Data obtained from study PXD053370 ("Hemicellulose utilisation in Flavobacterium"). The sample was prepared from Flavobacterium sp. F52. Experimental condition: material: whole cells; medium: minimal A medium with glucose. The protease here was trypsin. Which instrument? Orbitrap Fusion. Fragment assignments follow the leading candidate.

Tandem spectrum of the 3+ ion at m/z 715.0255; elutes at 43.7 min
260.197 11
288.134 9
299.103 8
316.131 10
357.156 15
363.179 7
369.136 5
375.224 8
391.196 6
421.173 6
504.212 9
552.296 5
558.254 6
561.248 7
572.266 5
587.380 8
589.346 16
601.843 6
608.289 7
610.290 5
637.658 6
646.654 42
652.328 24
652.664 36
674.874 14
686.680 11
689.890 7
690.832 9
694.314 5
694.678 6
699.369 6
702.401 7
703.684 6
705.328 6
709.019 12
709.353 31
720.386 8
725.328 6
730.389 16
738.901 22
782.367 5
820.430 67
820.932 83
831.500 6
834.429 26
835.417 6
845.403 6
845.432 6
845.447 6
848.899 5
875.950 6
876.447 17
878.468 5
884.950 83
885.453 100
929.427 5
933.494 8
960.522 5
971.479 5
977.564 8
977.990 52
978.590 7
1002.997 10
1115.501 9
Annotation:
260.197 → y2 +LK
375.224 → y3 +D
587.380 → y5 +IV
702.401 → y6 +D
977.564 → y8 +FK
674.874 → y11(2+) +EEI
738.901 → y12(2+) +Q
820.430 → y13(2+) +Y
884.950 → y14(2+) +E
977.990 → y15(2+) +W
652.328 → y15(3+)
504.212 → b4
601.843 → y10-NH3(2+)
730.389 → y12-NH3(2+)
875.950 → y14-H2O(2+)
876.447 → y14-NH3(2+)
357.156 → b3-H2O
709.019 → precursor-H2O(3+)
709.353 → precursor-NH3(3+)
288.134 → int TW
316.131 → int WE
391.196 → int FKD
421.173 → int EYQ
652.664 → y15(3+) isotope
820.932 → y13(2+) isotope
885.453 → y14(2+) isotope
Interpretation: STWEYQEEIFKDIVDLK
Estimated confidence: high
Other possibilities: n/a
Chemical formula: C99H147N21O32
Monoisotopic mass: 2142.0521 Da
Intensity explained: 68%
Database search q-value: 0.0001
Protein: Octanoyltransferase (lipB, A0ABY0M4F0)